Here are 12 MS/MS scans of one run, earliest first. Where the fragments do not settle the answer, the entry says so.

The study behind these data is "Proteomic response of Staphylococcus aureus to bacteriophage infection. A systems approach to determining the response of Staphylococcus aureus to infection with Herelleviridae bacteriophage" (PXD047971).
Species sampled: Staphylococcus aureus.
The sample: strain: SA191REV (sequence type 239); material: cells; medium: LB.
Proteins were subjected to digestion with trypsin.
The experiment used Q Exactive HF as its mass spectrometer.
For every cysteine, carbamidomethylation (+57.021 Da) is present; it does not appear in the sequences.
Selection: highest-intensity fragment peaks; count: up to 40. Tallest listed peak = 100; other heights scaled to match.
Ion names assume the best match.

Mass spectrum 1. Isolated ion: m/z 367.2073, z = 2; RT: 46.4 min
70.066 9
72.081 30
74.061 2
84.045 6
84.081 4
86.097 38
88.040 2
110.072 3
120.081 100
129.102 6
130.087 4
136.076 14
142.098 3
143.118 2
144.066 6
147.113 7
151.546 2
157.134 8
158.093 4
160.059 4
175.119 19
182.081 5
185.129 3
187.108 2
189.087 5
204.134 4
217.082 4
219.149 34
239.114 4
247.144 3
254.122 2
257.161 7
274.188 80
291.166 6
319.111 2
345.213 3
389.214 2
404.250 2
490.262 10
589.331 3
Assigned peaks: y1 +K at 147.113; y2 +G at 204.134; y3 +S at 291.166; y4 +L at 404.250; b2 +DT at 217.082; y1-18 at 129.102; y1-17 at 130.087; y2-17 at 187.108; a1 at 88.040; a2 at 189.087; T immonium at 74.061; K-17 immonium at 84.081; L/I immonium at 86.097
Peptide candidates:
1) DTLLSGK - 0.90

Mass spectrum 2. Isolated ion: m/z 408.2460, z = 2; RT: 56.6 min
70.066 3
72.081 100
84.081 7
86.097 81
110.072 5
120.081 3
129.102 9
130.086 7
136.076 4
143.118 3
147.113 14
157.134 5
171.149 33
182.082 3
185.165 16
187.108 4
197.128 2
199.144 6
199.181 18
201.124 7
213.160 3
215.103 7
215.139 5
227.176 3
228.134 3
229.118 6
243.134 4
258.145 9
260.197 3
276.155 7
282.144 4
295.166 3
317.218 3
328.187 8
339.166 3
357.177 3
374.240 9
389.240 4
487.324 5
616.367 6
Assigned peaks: y1 +K at 147.113; y2 +E at 276.155; y3 +I at 389.240; b2 +VL at 213.160; b3 +D at 328.187; y1-18 at 129.102; y1-17 at 130.086; y2-18 at 258.145; a2 at 185.165; int. DV-28 at 187.108; int. LD-28 at 201.124; int. DV at 215.103; int. IE-28 at 215.139; int. LD at 229.118; int. IE at 243.134; V immonium at 72.081; K-17 immonium at 84.081; L/I immonium at 86.097
Peptide candidates:
1) VLDVIEK - 0.65

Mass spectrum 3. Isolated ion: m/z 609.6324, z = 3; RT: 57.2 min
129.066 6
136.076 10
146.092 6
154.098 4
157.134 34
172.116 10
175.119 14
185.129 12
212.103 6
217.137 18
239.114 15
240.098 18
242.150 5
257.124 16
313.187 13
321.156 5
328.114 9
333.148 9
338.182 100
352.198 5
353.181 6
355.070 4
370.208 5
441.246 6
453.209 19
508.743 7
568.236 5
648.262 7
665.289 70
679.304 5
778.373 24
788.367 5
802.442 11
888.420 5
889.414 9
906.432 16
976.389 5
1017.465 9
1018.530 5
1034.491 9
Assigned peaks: y1 +R at 175.119; y6 at 788.367; Y immonium at 136.076
Peptide candidates:
1) MHENSTLIIYESPHR - 0.50
2) QSSSSNSTTKTNQKNSK - 0.05
More than one peptide fits the precursor and some of the fragments.
Probable co-eluting peptide: AIQQLPDDYR, 2+, precursor 609.81. Ions: b2 at 185.129; b3 at 313.187; y2 at 338.182; b4 at 441.246; y3 at 453.209; y4 at 568.236; y5 at 665.289; y6 at 778.373; y7 at 906.432; y8 at 1034.491

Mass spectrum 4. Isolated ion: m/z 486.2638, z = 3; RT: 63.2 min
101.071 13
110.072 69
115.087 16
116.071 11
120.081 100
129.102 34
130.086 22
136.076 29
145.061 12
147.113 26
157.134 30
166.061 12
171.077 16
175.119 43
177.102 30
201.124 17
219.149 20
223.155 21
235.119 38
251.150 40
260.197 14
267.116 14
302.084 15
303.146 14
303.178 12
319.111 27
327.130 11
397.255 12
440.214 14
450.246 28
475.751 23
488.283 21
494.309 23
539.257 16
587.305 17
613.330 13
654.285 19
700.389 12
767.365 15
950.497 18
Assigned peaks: y1 +K at 147.113; y2 +L at 260.197; y3 +H at 397.255; y4 +P at 494.309; y1-18 at 129.102; y1-17 at 130.086; b3-18 at 327.130; b4-18 at 440.214; a1 at 101.071; H immonium at 110.072; Y immonium at 136.076
Peptide candidates:
1) QSELITQYPHLK - 0.85

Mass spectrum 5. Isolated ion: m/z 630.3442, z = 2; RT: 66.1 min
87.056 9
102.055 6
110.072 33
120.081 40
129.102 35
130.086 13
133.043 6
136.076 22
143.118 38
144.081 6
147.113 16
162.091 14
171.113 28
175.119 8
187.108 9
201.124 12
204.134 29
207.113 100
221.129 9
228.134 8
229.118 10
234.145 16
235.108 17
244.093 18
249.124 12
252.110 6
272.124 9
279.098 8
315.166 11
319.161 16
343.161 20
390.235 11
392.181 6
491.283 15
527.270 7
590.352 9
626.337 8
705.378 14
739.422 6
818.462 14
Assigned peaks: no assignments
Peptide candidates: unassigned

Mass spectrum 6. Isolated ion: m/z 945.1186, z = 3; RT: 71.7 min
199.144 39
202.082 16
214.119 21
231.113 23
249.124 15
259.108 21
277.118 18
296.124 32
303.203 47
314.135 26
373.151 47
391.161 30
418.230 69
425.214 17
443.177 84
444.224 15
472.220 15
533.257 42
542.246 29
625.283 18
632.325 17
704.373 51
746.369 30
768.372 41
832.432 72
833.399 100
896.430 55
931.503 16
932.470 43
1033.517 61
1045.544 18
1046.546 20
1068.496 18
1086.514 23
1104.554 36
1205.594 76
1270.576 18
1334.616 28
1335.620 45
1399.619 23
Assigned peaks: no assignments
Peptide candidates: unassigned

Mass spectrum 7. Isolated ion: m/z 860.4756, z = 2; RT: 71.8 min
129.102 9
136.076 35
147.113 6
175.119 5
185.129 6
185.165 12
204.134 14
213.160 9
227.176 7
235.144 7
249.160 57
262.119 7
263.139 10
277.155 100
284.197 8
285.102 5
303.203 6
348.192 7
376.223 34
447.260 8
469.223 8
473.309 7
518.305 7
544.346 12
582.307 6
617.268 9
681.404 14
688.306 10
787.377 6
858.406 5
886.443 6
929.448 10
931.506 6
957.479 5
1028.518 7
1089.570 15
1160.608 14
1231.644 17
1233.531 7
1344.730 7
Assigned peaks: y1 +K at 147.113; y2 +G at 204.134; y3 +V at 303.203; y5 +GL at 473.309; y6 +A at 544.346; y7 +H at 681.404; y9 +SY at 931.506; y11 +GT at 1089.570; y12 +A at 1160.608; y13 +A at 1231.644; y14 +I at 1344.730; b2 +IY at 277.155; b3 +V at 376.223; y1-18 at 129.102; a2 at 249.160; int. IA at 185.129; int. VI-28 at 185.165; int. VI at 213.160; int. YV-28 at 235.144; int. YV at 263.139; int. VIA at 284.197; int. YVIA at 447.260; Y immonium at 136.076
Peptide candidates:
1) IYVIAAGTSYHAGLVGK - 0.99

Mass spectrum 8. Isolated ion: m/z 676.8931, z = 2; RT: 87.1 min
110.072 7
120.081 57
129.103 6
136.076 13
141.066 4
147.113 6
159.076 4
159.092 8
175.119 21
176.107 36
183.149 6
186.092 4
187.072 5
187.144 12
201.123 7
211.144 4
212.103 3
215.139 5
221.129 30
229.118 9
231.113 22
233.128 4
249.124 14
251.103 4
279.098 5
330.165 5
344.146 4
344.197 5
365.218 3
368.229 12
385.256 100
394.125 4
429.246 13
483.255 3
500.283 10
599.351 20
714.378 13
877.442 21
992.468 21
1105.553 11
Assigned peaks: no assignments
Peptide candidates: no peptide assigned

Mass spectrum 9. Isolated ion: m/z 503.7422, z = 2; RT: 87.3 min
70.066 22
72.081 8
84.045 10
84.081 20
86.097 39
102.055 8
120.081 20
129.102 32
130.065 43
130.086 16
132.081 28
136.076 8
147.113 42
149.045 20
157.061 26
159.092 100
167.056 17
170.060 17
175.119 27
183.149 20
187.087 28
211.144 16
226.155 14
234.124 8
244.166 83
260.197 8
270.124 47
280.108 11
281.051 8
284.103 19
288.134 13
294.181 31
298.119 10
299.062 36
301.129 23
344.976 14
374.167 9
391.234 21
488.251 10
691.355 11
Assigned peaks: no assignments
Peptide candidates: unknown

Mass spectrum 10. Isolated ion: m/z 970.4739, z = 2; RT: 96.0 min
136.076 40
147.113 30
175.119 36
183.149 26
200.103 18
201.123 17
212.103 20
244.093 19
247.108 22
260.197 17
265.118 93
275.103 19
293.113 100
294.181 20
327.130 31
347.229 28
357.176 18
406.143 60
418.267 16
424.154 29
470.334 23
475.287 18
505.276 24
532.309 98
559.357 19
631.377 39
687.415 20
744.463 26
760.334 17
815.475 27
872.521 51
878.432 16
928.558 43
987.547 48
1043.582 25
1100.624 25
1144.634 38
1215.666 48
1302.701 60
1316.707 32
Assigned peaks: no assignments
Peptide candidates: none found

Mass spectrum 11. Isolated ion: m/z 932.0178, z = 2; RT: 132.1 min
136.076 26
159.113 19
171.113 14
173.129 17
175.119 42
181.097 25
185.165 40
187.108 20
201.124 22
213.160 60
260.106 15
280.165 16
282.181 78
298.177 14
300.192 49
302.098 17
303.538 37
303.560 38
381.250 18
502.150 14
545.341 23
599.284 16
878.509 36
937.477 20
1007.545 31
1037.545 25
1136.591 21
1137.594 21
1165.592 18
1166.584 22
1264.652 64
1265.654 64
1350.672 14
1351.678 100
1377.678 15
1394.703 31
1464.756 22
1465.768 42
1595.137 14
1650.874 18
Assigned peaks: no assignments
Peptide candidates: no confident match

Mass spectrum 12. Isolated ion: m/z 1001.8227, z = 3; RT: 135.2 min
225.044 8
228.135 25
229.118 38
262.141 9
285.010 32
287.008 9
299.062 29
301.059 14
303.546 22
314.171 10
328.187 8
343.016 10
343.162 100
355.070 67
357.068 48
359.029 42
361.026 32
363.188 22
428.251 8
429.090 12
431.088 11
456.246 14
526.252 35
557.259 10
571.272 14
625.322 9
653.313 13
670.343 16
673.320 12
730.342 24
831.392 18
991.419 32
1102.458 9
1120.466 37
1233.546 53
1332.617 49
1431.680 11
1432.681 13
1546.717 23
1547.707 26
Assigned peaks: no assignments
Peptide candidates: not identified
Some peaks fit a peptide that may have been co-isolated: DLNIDVVLECTGFYTDK, 2+, precursor 1001.48. Ions: b2 at 229.118; y2 at 262.141; b3 at 343.162; y3 at 363.188; b4 at 456.246; y4 at 526.252; b5 at 571.272; b6 at 670.343; y5 at 673.320; y6 at 730.342; y7 at 831.392; y8 at 991.419; y9 at 1120.466; y10 at 1233.546; y11 at 1332.617; y12 at 1431.680; y13 at 1546.717